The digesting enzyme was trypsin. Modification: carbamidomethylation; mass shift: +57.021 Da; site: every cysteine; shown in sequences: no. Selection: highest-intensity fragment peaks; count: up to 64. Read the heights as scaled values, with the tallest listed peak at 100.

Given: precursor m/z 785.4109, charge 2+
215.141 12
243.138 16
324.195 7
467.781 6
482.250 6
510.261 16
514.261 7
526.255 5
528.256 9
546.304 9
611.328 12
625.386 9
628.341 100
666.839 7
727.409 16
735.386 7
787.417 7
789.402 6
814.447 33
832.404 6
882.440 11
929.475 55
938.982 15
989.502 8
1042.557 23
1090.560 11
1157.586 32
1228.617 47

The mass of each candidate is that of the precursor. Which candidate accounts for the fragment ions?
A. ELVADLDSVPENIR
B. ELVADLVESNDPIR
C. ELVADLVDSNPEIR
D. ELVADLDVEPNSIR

Option A: ELVADLDSVPENIR. Number of matched b and y ions: 9 for A, 6 for B, 7 for C and 7 for D.

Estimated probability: 99%
What each peak is:
m/z 215.141: a2
m/z 243.138: b2
m/z 324.195: b3-H2O
m/z 510.261: b5-H2O
m/z 514.261: y4-NH3
m/z 528.256: b5
m/z 628.341: y5
m/z 727.409: y6
m/z 814.447: y7
m/z 929.475: y8
m/z 1042.557: y9
m/z 1157.586: y10
m/z 1228.617: y11